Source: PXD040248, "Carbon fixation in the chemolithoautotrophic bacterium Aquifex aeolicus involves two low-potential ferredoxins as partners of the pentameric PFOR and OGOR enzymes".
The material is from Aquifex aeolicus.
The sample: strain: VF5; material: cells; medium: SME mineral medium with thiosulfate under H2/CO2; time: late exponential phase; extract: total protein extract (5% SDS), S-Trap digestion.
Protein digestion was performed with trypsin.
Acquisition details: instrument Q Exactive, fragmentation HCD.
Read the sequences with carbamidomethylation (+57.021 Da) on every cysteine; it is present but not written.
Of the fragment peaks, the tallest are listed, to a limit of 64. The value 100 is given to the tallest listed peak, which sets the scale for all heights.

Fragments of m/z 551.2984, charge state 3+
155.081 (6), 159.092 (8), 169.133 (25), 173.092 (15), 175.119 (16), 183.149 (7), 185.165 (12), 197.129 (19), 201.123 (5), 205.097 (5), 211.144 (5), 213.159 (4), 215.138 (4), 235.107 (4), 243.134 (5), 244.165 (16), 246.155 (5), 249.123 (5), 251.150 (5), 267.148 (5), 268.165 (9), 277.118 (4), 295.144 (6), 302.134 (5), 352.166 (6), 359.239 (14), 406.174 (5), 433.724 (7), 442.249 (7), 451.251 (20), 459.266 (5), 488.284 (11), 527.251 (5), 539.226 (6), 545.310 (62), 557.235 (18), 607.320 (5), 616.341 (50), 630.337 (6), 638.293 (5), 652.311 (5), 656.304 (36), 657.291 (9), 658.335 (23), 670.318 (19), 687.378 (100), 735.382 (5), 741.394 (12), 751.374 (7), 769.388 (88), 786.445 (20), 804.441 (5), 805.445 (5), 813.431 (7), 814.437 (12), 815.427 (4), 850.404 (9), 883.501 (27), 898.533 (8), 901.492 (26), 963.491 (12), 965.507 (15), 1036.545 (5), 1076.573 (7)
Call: VPGSWEIPVAAGELAR
Confidence: almost certain
Mods: none; Molecular formula: C75H118N20O22; Theoretical neutral mass: 1650.8730 Da; Precursor mass error: +0.3 ppm; Matched intensity: 68%; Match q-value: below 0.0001; Species: Aquifex aeolicus; Observed mass: 1650.873 Da; Order not fixed by the main ion series: V1-P2, G3-E6
Labelled peaks: 155.081 int PG, 159.092 immonium W, 169.133 a(2), 175.119 y(1), 183.149 int IP-CO, 197.129 b(2), 211.144 int IP, 215.138 int EI-CO, 243.134 int EI, 246.155 y(2), 268.165 int PVA, 359.239 y(3), 442.249 y(9)++, 488.284 y(4), 545.310 y(5), 557.235 int PGSWE, 616.341 y(6), 638.293 b(6)-H2O, 656.304 b(6), 670.318 int PGSWEI, 687.378 y(7), 741.394 a(7), 751.374 b(7)-H2O, 769.388 b(7), 786.445 y(8), 883.501 y(9), 965.507 b(9), 1036.545 b(10)